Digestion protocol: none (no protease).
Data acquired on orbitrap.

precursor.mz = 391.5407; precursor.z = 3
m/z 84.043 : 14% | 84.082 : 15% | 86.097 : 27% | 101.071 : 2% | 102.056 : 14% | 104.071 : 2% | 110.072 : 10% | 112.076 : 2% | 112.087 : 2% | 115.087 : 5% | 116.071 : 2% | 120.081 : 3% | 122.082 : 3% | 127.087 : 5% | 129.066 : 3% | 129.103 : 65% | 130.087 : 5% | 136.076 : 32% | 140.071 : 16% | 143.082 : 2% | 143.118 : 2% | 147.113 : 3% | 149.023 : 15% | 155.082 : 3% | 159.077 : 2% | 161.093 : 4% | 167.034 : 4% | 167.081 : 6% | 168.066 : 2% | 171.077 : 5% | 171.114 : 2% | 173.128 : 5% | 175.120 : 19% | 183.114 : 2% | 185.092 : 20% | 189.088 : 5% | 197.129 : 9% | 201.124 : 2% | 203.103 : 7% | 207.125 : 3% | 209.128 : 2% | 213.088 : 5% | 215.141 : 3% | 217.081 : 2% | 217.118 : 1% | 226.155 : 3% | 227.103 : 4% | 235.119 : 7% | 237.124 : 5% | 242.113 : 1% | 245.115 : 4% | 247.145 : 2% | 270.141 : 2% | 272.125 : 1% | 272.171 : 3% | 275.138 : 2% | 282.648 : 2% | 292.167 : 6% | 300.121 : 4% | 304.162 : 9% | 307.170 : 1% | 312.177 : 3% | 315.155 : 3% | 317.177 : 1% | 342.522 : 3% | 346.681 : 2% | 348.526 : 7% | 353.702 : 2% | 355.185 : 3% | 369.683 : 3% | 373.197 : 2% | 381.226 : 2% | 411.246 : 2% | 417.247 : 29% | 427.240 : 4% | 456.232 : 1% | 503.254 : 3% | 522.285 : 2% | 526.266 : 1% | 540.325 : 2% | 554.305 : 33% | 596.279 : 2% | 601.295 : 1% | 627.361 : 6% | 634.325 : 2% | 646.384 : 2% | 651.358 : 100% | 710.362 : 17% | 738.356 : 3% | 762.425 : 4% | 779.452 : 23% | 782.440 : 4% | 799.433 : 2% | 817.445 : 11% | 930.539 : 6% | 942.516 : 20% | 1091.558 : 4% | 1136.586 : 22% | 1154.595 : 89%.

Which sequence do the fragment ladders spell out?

Precursor record: m/z 391.5407 | charge 3+ | neutral mass 1171.600 Da.

y ladder, read from the C-terminal end, beginning with water plus a proton (19.018):
y1 175.120: +156.102 = R
y2 304.162: +129.042 = E
y3 417.247: +113.085 = L/I
y4 554.305: +137.058 = H
y5 651.358: +97.053 = P
y6 779.452: +128.094 = K
y7 942.516: +163.064 = Y
Taking the last y ion from MH+ leaves 230.09 = perhaps E + T, or M + V (order unknown)

Sequence with mass gaps: <230.09>YKPHLER. Read L as L or I.

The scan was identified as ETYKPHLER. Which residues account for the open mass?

230.09 Da is ET, whose residues add up to 230.090.
Its calculated mass is 1171.599 Da, and the precursor gives 1171.600.

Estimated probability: 99%
Fragment ions: y(5) = 651.358; y(4) = 554.305; imm(Y) = 136.076; y(3) = 417.247; imm(L/I) = 86.097; y(6) = 779.452; y(7) = 942.516; y(1) = 175.120; imm(K-NH3) = 84.082; a(1) = 102.056; imm(E-H2O) = 84.043; imm(H) = 110.072; y(2) = 304.162; y(8)(3+) = 348.526; a(2) = 203.103; internal-PH = 235.119; internal-YK = 292.167; b(2)-H2O = 213.088; y(6)-NH3 = 762.425; b(6)-H2O = 738.356; internal-PH-CO = 207.125; internal-KP = 226.155; b(6)-H2O(2+) = 369.683; imm(R-NH3) = 112.087; y(5)-NH3 = 634.325; y(6)-H2O(2+) = 381.226; y(8)(2+) = 522.285; y(3)(2+) = 209.128; b(5)-H2O = 601.295; y(5)-H2O(2+) = 317.177